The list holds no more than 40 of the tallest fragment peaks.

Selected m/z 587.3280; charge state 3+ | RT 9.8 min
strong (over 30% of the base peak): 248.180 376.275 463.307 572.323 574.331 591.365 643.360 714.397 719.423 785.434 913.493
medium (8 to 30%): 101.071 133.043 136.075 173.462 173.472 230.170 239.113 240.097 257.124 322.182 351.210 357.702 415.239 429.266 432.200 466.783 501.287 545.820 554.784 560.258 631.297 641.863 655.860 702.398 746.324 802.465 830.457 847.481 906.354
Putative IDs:
* [TMT6plex]-AAEAAAAQQQQSK[TMT6plex], 99%
PTMs: a TMT 6/10/11-plex tag on the N-terminus and a TMT 6/10/11-plex tag on K13
Theoretical neutral mass: 1758.9630 Da
Explained intensity: 66%
Backbone bonds with an ion: 10 of 12
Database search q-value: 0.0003
Source protein: mRNA 3'-end-processing protein RNA14 (CTHT_0016880, G0S2D8)
Position in protein: 554-566
Species: Chaetomium thermophilum
Neutral mass: 1758.962 Da
Order not shown by the fragments: A1-E3
Fragment assignments: {"101.071": "imm(Q)", "230.170": "whole tag", "257.124": "int(QQ)", "351.210": "y4-H2O²⁺", "376.275": "y1", "415.239": "y5-H2O²⁺", "463.307": "y2", "501.287": "b3", "572.323": "b4", "591.365": "y3", "643.360": "b5", "702.398": "y4-NH3", "714.397": "b6", "719.423": "y4", "785.434": "b7", "830.457": "y5-NH3", "847.481": "y5", "913.493": "b8"}

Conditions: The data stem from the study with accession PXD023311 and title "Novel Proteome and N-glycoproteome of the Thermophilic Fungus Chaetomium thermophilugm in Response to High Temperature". The sample comes from Thermochaetoides thermophila. Experimental condition: strain: CGMCC 3.17990; material: mycelium; medium: CCM medium; time: 3 days growth; temperature: 30, 50 and 55 °C mixed in one TMT set; fraction: 13. Protease for the digest: trypsin. These are HCD spectra acquired on Q Exactive Plus.